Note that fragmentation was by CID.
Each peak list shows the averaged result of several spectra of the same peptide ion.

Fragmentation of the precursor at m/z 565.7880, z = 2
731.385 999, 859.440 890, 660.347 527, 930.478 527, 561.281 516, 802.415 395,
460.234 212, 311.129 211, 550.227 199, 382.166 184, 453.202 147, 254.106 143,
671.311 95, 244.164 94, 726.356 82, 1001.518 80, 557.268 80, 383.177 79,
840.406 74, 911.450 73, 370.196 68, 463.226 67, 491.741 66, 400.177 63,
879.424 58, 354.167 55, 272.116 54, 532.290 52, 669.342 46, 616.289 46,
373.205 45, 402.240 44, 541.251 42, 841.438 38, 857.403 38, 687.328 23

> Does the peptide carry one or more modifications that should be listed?
None to report.

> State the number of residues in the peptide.
12 residues in total.

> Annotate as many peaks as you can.
y2 +PK at 244.164, y3 +E at 373.205, y4 +S at 460.234, y5 +T at 561.281, y6 +V at 660.347, y7 +A at 731.385, y8 +A at 802.415, y9 +G at 859.440, y10 +A at 930.478, y11 +A at 1001.518, b5 at 400.177, y9-H2O at 841.438, b4-H2O at 311.129, b5-H2O at 382.166, b6-H2O at 453.202, prec-NH3++ at 557.268

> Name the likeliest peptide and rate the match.
EAAGAAVTSEPK
ID confidence: 0.99
Not ruled out: none close

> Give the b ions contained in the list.
b5.